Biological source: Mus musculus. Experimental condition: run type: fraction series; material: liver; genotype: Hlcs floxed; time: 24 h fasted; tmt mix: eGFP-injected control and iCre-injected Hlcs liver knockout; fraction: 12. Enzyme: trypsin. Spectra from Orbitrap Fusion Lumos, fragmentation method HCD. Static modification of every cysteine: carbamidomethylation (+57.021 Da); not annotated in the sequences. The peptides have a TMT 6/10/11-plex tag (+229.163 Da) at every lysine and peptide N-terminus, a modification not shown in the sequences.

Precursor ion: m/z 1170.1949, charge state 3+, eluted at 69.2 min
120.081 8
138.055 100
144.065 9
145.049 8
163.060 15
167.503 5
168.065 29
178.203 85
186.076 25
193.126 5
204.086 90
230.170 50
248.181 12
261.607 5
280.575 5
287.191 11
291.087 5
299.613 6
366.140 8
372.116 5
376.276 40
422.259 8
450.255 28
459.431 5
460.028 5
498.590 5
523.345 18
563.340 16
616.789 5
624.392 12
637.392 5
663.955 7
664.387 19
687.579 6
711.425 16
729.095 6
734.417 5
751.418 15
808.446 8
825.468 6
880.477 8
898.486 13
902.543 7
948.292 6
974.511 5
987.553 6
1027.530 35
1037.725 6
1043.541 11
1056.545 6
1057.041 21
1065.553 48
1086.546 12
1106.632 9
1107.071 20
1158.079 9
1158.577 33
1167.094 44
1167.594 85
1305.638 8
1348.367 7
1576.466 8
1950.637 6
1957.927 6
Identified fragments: imm F 120.081, HexNAc fragment 138.055, HexNAc fragment 144.065, HexNAc-2H2O 168.065, HexNAc-H2O 186.076, HexNAc 204.086, cleaved tag 230.170, b1 287.191, HexHexNAc 366.140, y1 376.276, a2 422.259, b2 450.255, y2 523.345, b3 563.340, y3 624.392, b4 664.387, y4 711.425, b5 751.418, y5-NH3 808.446, y5 825.468, b6-H2O 880.477, b6 898.486, b7 1027.530, Y0++ 1065.553, y7-NH3 1086.546, b8 1158.577, Y1++ 1167.094, Y1++ iso1 1167.594, b9 1305.638
Top candidate: GYLTSFEMFN(+1378.48)STFK [good]
PTMs: an N-glycan of composition HexNAc2Hex6 on N10
Bonds covered: 13 of 13
Protein: Ectonucleoside triphosphate diphosphohydrolase 5 (Entpd5, Q9WUZ9)
Taxon: Mus musculus
Observed mass: 3507.563 Da